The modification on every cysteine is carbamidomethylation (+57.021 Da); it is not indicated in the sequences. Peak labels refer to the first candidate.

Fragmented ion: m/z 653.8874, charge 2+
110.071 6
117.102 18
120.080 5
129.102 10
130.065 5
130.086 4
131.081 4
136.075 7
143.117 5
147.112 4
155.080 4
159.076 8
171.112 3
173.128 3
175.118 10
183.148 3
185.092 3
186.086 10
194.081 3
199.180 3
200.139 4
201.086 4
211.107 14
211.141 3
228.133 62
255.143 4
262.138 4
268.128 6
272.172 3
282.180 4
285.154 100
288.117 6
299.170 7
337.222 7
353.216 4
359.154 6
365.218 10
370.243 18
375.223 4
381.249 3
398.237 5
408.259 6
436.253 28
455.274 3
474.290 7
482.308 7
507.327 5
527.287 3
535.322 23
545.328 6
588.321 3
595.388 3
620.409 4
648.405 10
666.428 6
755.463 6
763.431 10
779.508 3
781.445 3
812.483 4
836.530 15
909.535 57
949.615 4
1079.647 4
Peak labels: 285.154 b3, 228.133 b2, 909.535 y9, 436.253 internal PGPLA, 535.322 internal PGPLAV, 370.243 a4, 211.107 b2-NH3, 129.102 y1-H2O, 186.086 internal QG, 365.218 internal IPGP, 299.170 internal QGI, 474.290 y4, 268.128 b3-NH3, 545.328 y5, 755.463 y7, 398.237 b4, 143.117 internal GI-CO, 147.112 y1, 200.139 a2, 812.483 y8, 282.180 internal PLA, 1079.647 y11, 155.080 internal PG, 130.086 y1-NH3, 262.138 y2, 375.223 y3, 381.249 internal PLAV, 455.274 y9^2, 211.141 internal IP, 171.112 internal GI, 183.148 internal IP-CO
First choice: VQGIPGPLAVLDK (prob. 99%)
Modified residues: none
Chemical formula: C60H103N15O17
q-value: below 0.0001
Protein: Nitrate ABC transporter, integral membrane subunit (Modular protein) (nrtB, A0A0K2G9T2)
Observed mass: 1305.760 Da
Residues the ladder does not order: V1-Q2, P7-L8

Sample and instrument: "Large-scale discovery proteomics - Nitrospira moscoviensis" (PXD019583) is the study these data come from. The origin of the sample is Nitrospira moscoviensis. Recorded for this sample: run type: fraction series; strain: M-1; genome: NZ_CP011801.1; material: cells; medium: NOB mineral salts medium with nitrite; setting: membrane bioreactor, steady state; extract: soluble protein fraction, high pH reversed-phase fractionated; fraction: high pH fraction 6. Proteolysis was carried out with trypsin. Spectra from Q Exactive.